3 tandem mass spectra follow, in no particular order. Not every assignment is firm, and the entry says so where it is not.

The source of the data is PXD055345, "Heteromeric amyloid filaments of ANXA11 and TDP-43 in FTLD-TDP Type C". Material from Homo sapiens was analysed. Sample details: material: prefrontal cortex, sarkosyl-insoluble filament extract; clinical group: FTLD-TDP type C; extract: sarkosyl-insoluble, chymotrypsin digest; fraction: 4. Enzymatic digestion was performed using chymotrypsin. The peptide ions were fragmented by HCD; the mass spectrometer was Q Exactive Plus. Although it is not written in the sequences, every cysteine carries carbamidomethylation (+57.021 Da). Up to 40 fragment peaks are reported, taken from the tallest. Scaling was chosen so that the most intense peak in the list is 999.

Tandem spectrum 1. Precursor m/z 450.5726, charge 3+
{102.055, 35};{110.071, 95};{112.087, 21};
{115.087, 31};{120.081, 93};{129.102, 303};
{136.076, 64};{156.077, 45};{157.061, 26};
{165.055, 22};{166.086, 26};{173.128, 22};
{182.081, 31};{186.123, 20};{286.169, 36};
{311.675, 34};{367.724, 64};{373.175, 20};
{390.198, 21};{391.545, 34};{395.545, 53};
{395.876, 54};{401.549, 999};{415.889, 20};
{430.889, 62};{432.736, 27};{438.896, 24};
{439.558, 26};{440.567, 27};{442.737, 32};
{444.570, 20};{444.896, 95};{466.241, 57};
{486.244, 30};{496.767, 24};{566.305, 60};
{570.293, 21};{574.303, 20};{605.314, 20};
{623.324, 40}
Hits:
- SNRQLERSGRF [99%]
Peak labels: y1+ = 166.086, y4+ = 466.241, y5++ = 311.675, y7++ = 432.736, y8++ = 496.767, b4+ = 486.244, b7++ = 442.737, y5-NH3+ = 605.314, y9-NH3++ = 566.305, y10-NH3++ = 623.324, precursor-H2O+++ = 444.570, precursor-NH3+++ = 444.896, imm(E) = 102.055, imm(R-NH3) = 112.087, imm(F) = 120.081

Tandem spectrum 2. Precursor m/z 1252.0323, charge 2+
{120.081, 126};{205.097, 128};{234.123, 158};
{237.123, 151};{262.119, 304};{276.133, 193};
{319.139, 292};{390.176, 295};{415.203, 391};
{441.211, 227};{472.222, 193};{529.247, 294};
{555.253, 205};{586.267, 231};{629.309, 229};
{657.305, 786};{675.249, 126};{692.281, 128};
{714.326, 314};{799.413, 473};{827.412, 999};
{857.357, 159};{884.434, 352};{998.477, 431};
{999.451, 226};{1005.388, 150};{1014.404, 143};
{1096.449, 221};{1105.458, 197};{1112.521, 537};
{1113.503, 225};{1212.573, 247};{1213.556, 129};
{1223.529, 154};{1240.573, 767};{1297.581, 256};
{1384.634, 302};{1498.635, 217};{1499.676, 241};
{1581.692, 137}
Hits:
- GNSRGGGAGLGNNQGSN(+0.98)M(+15.99)GGGMNFGAF [65%]
- GNSRGGGAGLGNNQGSNM(+15.99)GGGMNFGAF at M+1 [30%]
A deamidated peptide is hard to tell from a heavier isotope of the unmodified one.
Peak labels (best match): y2+ = 237.123, y4+ = 441.211, y5+ = 555.253, y9+ = 857.357, y26++ = 1223.529, b4+ = 415.203, b5+ = 472.222, b6+ = 529.247, b7+ = 586.267, b8+ = 657.305, b9+ = 714.326, b10+ = 827.412, b11+ = 884.434, b12+ = 998.477, b13+ = 1112.521, b14+ = 1240.573, b15+ = 1297.581, b16+ = 1384.634, b17+ = 1499.676, b24++ = 1105.458, y3-H2O+ = 276.133, b24-H2O++ = 1096.449, a8+ = 629.309, a10+ = 799.413, a14+ = 1212.573, internal FG = 205.097, internal NF-CO = 234.123, internal NF = 262.119, internal NFG = 319.139, internal NFGA = 390.176, imm(F) = 120.081

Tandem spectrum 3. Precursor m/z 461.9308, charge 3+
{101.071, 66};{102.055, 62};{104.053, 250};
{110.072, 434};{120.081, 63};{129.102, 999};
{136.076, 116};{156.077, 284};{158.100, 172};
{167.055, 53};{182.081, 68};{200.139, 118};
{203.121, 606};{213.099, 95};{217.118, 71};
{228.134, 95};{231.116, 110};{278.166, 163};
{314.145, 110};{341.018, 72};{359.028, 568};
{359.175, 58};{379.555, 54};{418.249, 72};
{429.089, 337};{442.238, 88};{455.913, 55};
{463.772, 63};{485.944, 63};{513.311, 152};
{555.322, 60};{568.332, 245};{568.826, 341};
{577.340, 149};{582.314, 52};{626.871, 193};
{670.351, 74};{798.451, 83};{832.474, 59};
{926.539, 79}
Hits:
- MVQVKKDLKTGH [99%]
Peak labels: y1+ = 156.077, y2+ = 213.099, y3+ = 314.145, y4+ = 442.238, y5+ = 555.322, y5++ = 278.166, y6+ = 670.351, y7+ = 798.451, y8+ = 926.539, y8++ = 463.772, y9++ = 513.311, y10++ = 577.340, y11++ = 626.871, y11+++ = 418.249, b2+ = 231.116, b3+ = 359.175, y10-NH3++ = 568.826, b5-H2O+ = 568.332, a2+ = 203.121, internal VQ-CO = 200.139, internal VQ = 228.134, imm(Q) = 101.071, imm(M) = 104.053, imm(H) = 110.072